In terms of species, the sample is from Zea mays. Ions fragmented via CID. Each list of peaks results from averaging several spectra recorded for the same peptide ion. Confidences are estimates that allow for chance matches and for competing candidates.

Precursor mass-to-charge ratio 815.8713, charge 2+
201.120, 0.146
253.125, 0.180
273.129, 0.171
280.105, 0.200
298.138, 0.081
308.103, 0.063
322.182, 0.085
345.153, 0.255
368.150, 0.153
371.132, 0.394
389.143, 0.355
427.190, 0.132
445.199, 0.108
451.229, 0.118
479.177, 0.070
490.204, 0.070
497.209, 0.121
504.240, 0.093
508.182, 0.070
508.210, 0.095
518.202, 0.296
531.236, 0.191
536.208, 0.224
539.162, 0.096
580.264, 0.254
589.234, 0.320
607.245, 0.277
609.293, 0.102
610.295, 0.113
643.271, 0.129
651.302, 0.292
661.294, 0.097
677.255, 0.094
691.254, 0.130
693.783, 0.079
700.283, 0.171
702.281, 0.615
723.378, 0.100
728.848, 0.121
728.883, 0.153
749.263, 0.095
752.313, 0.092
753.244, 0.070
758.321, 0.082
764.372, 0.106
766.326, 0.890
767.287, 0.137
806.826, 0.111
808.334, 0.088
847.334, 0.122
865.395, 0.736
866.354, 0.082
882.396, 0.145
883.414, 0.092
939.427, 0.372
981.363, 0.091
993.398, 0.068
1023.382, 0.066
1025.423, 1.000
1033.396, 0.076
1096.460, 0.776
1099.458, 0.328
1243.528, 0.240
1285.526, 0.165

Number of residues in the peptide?
13 residues long.

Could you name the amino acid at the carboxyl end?
It is arginine (R).

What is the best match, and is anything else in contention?
#1 KVC[Carbamidomethyl]FAC[Carbamidomethyl]VDAEEFR: 99%

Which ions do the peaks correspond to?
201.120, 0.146 [none]
253.125, 0.180 [none]
273.129, 0.171 [none]
280.105, 0.200 [none]
298.138, 0.081 [none]
308.103, 0.063 [none]
322.182, 0.085 [y2]
345.153, 0.255 [none]
368.150, 0.153 [none]
371.132, 0.394 [none]
389.143, 0.355 [none]
427.190, 0.132 [none]
445.199, 0.108 [none]
451.229, 0.118 [y3]
479.177, 0.070 [none]
490.204, 0.070 [none]
497.209, 0.121 [none]
504.240, 0.093 [none]
508.182, 0.070 [none]
508.210, 0.095 [none]
518.202, 0.296 [none]
531.236, 0.191 [none]
536.208, 0.224 [none]
539.162, 0.096 [C[Carbamidomethyl]FAC[Carbamidomethyl] internal]
580.264, 0.254 [y4]
589.234, 0.320 [none]
607.245, 0.277 [none]
609.293, 0.102 [none]
610.295, 0.113 [none]
643.271, 0.129 [none]
651.302, 0.292 [y5]
661.294, 0.097 [none]
677.255, 0.094 [none]
691.254, 0.130 [none]
693.783, 0.079 [none]
700.283, 0.171 [none]
702.281, 0.615 [y11(2+)]
723.378, 0.100 [none]
728.848, 0.121 [none]
728.883, 0.153 [none]
749.263, 0.095 [none]
752.313, 0.092 [none]
753.244, 0.070 [none]
758.321, 0.082 [none]
764.372, 0.106 [none]
766.326, 0.890 [b6]
767.287, 0.137 [none]
806.826, 0.111 [none]
808.334, 0.088 [none]
847.334, 0.122 [none]
865.395, 0.736 [b7]
866.354, 0.082 [none]
882.396, 0.145 [none]
883.414, 0.092 [none]
939.427, 0.372 [none]
981.363, 0.091 [none]
993.398, 0.068 [none]
1023.382, 0.066 [none]
1025.423, 1.000 [y8]
1033.396, 0.076 [none]
1096.460, 0.776 [y9]
1099.458, 0.328 [none]
1243.528, 0.240 [y10]
1285.526, 0.165 [none]

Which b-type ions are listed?
b6 and b7.

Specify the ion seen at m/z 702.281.
Peak at m/z 702.281, assigned y11(2+): the last 11 residues (CFACVDAEEFR), charge 2+.

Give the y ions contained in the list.
y2, y3, y4, y5, y8, y9, y10 and y11.